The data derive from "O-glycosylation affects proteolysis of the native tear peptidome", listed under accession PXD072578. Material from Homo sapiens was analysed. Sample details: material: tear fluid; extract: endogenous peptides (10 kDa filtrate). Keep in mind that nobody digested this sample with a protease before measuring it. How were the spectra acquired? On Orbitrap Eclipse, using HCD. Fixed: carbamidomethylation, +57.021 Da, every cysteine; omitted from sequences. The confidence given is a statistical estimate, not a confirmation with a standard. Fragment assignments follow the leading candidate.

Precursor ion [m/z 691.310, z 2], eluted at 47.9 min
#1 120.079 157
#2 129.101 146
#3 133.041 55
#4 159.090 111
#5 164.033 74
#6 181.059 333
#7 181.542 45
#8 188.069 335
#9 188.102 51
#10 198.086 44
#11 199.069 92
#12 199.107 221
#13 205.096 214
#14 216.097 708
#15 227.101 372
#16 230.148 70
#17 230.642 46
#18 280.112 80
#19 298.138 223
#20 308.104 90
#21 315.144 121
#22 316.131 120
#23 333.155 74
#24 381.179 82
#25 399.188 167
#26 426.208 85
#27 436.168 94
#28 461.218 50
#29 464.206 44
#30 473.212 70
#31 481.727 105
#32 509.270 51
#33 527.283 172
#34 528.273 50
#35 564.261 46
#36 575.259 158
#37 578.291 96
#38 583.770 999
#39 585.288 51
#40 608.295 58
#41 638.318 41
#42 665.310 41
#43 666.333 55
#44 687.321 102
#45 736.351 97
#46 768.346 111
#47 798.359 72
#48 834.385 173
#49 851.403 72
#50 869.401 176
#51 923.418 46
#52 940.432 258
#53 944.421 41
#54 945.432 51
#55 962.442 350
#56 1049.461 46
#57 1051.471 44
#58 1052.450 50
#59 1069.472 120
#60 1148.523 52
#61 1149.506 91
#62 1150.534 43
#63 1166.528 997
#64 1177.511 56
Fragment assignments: y9^2 583.770; y9 1166.528; b2 216.097; int PE 227.101; y7 940.432; int PEA 298.138; int PE-CO 199.107; y1 205.096; y6 869.401; int PEATK 527.283; int PEAT 399.188; y9-NH3^2 575.259; immonium F 120.079; y2-H2O 315.144; y2-NH3 316.131; y8 1069.472; immonium W 159.090; y5 768.346; b2-NH3 199.069; y9-NH3 1149.506; int CF 308.104; int CF-CO 280.112; y2 333.155; int TK 230.148; b10 1177.511; immonium C(cam) 133.041; y9-H2O 1148.523; a2 188.102; y8-NH3 1052.450; int ATKC 461.218; b9 1049.461; int KCFQ 564.261; b2-H2O 198.086; y8-H2O 1051.471
Candidate: SQPEATKCFQW 99%
Modified residues: only the fixed ones
Explained intensity: 68%
Cleavages seen: 7 of 10
Precursor neutral mass: 1380.605 Da
Order not shown by the fragments: S1-Q2, K7-F9